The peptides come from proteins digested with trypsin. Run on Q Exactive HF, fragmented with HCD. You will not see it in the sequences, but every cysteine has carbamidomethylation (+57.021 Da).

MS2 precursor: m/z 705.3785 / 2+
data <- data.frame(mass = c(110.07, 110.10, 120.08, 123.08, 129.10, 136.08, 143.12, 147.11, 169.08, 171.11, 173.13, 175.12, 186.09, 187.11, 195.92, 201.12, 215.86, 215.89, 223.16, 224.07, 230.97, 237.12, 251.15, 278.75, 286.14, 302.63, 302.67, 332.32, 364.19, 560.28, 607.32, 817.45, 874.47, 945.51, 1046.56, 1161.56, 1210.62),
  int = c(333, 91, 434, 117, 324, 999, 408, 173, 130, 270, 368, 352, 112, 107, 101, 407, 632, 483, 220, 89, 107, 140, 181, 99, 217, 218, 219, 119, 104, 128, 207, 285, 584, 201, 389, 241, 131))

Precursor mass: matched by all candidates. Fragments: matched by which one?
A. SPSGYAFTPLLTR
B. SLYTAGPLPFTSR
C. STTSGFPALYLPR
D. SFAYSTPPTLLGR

Candidate B: SLYTAGPLPFTSR. b and y ions with a match: 1 for A, 8 for B, 1 for C and 1 for D.

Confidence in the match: 99%
Peak identities: Imm-F = 120.08, Imm-Y = 136.08, a2 = 173.13, y1 = 175.12, b2 = 201.12, b3 = 364.19, y5 = 607.32, y7 = 817.45, y8 = 874.47, y9 = 945.51, y10 = 1046.56